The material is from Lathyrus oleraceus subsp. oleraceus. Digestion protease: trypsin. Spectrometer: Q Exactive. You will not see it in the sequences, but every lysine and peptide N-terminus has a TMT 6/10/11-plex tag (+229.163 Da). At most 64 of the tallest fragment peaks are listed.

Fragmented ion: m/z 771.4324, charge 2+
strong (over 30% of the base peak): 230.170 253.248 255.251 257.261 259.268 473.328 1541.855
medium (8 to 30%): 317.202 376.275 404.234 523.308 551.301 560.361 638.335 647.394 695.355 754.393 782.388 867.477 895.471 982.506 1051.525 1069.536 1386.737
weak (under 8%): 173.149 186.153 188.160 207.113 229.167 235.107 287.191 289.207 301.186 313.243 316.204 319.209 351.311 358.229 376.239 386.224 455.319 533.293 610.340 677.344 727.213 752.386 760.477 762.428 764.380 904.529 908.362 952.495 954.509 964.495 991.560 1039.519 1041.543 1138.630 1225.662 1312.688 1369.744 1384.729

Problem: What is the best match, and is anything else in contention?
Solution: SSFSGSLSSPK - 0.99

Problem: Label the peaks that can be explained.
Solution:
  230.170 cleaved tag
  1541.855 prec
  473.328 y2
  782.388 b6
  317.202 b1
  404.234 b2
  982.506 b8
  647.394 y4
  560.361 y3
  551.301 b3
  1069.536 b9
  754.393 a6
  523.308 a3
  638.335 b4
  376.275 y1
  1051.525 b9-18
  895.471 b7
  695.355 b5
  867.477 a7
  289.207 a1
  376.239 a2
  764.380 b6-18
  964.495 b8-18
  904.529 y7
  762.428 prec-18^2
  954.509 a8
  1041.543 a9
  760.477 y5
  610.340 a4
  1138.630 y9
  386.224 b2-18
  1225.662 y10
  991.560 y8
  533.293 b3-18
  677.344 b5-18
  455.319 y2-18

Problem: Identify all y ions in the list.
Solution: y1, y2, y3, y4, y5, y7, y8, y9 and y10.

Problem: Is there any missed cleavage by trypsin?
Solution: Count: 0.

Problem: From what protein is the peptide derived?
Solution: Outer envelope pore protein 16, chloroplastic (OEP16, Q41050, Pisum sativum), residues 4 to 14 (not unique: other genes encoding it, 1).

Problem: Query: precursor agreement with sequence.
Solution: The error is 0.0 ppm, given a calculated m/z of 771.4324.